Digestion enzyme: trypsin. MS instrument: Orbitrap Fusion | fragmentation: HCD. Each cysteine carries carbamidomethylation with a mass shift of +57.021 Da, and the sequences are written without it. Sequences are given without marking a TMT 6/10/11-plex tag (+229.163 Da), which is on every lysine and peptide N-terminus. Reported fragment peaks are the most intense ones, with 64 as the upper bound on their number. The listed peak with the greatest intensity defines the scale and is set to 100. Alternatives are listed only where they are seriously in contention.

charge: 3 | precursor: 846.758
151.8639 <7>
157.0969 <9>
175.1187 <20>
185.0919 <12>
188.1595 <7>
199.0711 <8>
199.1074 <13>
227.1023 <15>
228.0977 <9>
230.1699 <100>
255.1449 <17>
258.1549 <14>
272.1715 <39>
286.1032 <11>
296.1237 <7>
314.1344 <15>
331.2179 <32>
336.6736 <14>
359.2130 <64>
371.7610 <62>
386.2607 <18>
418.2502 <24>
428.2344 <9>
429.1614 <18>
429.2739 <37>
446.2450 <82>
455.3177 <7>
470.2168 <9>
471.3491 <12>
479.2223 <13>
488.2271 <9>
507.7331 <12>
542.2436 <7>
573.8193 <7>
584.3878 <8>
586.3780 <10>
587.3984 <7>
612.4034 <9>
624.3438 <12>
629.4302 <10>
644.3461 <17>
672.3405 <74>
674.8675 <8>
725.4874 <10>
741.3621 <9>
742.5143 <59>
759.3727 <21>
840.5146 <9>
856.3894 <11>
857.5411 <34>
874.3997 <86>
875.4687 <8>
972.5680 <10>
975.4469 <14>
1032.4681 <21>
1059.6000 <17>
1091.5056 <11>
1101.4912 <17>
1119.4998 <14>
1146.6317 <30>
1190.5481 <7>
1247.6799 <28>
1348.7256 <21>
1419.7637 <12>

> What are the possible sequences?
ESPESDTGSATTSSDDIKPR
Estimated confidence: 99%

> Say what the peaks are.
- 157.0969: int SP-CO
- 175.1187: y1
- 185.0919: int SP
- 199.1074: int PE-CO
- 227.1023: int PE
- 230.1699: whole tag
- 255.1449: y2-NH3
- 272.1715: y2
- 296.1237: int SPE-H2O
- 314.1344: int SPE
- 331.2179: a1
- 359.2130: b1
- 371.7610: y4++
- 418.2502: a2
- 428.2344: b2-H2O
- 429.1614: int PESD
- 429.2739: y5++
- 446.2450: b2
- 455.3177: int KP
- 471.3491: int IK
- 573.8193: y8++
- 586.3780: int DIK
- 612.4034: y3-NH3
- 624.3438: y9++
- 629.4302: y3
- 644.3461: a4
- 672.3405: b4
- 674.8675: y10++
- 725.4874: y4-NH3
- 741.3621: b5-H2O
- 742.5143: y4
- 759.3727: b5
- 840.5146: y5-NH3
- 856.3894: b6-H2O
- 857.5411: y5
- 874.3997: b6
- 972.5680: y6
- 975.4469: b7
- 1032.4681: b8
- 1059.6000: y7
- 1091.5056: a9
- 1101.4912: b9-H2O
- 1119.4998: b9
- 1146.6317: y8
- 1190.5481: b10
- 1247.6799: y9
- 1348.7256: y10
- 1419.7637: y11

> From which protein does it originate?
BTB/POZ domain-containing protein 8 (Btbd8, D4A0X3), residues 1204 to 1223; it is shared, with other genes numbering 1.